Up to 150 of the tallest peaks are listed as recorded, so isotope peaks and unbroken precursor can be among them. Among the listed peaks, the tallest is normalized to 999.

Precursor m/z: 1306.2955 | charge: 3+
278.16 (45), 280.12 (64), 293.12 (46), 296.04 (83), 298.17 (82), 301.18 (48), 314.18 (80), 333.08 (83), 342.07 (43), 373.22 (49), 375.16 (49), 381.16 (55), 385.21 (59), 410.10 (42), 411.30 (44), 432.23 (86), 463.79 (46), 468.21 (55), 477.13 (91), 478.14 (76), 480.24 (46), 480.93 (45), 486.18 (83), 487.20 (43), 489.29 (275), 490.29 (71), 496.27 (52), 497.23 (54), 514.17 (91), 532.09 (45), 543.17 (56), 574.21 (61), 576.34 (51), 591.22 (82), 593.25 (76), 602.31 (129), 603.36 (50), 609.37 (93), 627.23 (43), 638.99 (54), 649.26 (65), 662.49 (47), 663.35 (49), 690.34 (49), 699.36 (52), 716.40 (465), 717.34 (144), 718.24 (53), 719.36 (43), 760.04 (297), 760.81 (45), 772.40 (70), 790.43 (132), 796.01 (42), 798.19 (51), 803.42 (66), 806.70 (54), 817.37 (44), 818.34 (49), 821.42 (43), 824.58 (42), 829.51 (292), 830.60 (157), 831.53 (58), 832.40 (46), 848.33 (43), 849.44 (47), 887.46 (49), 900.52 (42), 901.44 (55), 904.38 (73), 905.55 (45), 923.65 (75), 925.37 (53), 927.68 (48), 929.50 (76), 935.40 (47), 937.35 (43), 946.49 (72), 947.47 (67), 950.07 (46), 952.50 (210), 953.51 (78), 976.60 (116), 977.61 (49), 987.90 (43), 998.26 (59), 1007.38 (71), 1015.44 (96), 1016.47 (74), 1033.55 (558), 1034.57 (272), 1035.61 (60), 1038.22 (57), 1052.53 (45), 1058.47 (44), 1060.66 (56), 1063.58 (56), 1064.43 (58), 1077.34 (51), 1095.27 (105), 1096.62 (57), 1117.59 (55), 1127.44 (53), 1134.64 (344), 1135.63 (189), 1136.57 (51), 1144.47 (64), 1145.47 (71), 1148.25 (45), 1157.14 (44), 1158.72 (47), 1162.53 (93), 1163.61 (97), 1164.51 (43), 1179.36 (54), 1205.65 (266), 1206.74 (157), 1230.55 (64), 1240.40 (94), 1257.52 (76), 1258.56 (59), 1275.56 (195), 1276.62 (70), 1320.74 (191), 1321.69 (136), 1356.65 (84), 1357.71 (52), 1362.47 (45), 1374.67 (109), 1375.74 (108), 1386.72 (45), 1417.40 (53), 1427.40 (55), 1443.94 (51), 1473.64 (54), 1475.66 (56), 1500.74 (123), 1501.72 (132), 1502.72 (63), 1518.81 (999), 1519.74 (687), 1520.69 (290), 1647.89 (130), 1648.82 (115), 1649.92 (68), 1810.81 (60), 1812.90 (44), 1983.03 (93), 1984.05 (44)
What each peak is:
375.16 → y3
489.29 → y4
602.31 → y5
716.40 → y6
829.51 → y7
976.60 → y8
1134.64 → y10
1205.65 → y11
1320.74 → y12
1518.81 → y14
760.04 → y14(2+)
1647.89 → y15
1983.03 → y18
314.18 → b3
514.17 → b5
790.43 → b7
904.38 → b8
1275.56 → b11
1374.67 → b12
699.36 → y6-NH3
1117.59 → y10-NH3
1500.74 → y14-H2O
1501.72 → y14-NH3
496.27 → b5-H2O
609.37 → b6-H2O
772.40 → b7-H2O
887.46 → b8-NH3
1015.44 → b9-H2O
1145.47 → b10-NH3
486.18 → a5
1033.55 → y9 or b9
1162.53 → b10 or y21(2+)
490.29 → y4 M+1
717.34 → y6 M+1
830.60 → y7 M+1
905.55 → b8 M+1
977.61 → y8 M+1
1135.63 → y10 M+1
1206.74 → y11 M+1
1276.62 → b11 M+1
1321.69 → y12 M+1
1375.74 → b12 M+1
1502.72 → y14-NH3 M+1
1519.74 → y14 M+1
1648.82 → y15 M+1
1984.05 → y18 M+1
Best match: ESPLSLYNEELVSMNVQGDYEPTDATGFININSLR with an M+1 precursor
P(correct): 0.75
Next best: ESPLSLYNEELVSMN(deam)VQGDYEPTDATGFININSLR - 0.05; something else - 0.20
Precursor neutral mass: 3915.865 Da (M+1 peak)

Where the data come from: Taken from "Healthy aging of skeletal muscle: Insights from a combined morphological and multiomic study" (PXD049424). The sample comes from Homo sapiens. Experimental condition: material: skeletal muscle biopsy; clinical group: healthy (no neuromuscular disorder); extract: whole tissue protein lysate, tryptic digest. Proteolytic enzyme: trypsin. The peptide ions were fragmented by HCD; the mass spectrometer was Orbitrap Fusion Lumos. Expect fragment mass errors of up to 0.5 m/z.